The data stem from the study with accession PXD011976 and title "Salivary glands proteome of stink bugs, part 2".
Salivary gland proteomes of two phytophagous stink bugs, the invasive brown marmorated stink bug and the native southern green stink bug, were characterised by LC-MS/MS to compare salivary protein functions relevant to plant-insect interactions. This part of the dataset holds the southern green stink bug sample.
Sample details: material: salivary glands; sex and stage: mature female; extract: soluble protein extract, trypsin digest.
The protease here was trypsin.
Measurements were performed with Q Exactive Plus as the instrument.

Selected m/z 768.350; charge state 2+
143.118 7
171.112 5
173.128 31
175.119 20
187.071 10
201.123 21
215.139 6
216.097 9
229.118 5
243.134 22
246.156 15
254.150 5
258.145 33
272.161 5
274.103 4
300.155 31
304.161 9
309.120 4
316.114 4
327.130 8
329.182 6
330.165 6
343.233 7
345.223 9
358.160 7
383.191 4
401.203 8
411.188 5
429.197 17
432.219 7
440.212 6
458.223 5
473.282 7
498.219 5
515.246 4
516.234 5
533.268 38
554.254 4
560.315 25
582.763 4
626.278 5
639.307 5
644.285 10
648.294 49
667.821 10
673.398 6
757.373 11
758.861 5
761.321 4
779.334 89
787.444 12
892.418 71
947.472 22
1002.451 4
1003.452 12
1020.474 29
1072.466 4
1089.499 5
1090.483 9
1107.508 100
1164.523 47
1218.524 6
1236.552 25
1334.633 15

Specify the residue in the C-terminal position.
Arginine, symbol R.

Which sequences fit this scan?
ADLESQLMDTQER [good]

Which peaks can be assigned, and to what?
y1 175.119
b2 187.071
internal LE-CO 215.139
internal SQ 216.097
internal DL 229.118
internal LE 243.134
a3 272.161
b3 300.155
y2 304.161
internal SQL 329.182
internal LES 330.165
internal DLE 358.160
a4 401.203
b4-H2O 411.188
b4 429.197
y3 432.219
internal LESQ 458.223
b5-H2O 498.219
b5 516.234
y4 533.268
y9 2+ 554.254
b6-H2O 626.278
b6 644.285
y5 648.294
b7 757.373
y6-H2O 761.321
y6 779.334
y7 892.418
y8 1020.474
y9-H2O 1089.499
y9-NH3 1090.483
y9 1107.508
y10 1236.552
Probable co-eluting peptide: SIGLGC(+57.02)C(+57.02)NLSQVAR, 2+, precursor 767.88. Ions: b2 201.123, y2 246.156, b3 258.145, y3 345.223, y4 473.282, y5 560.315, y6 673.398, y7 787.444, y8 947.472, y10 1164.523, y12 1334.633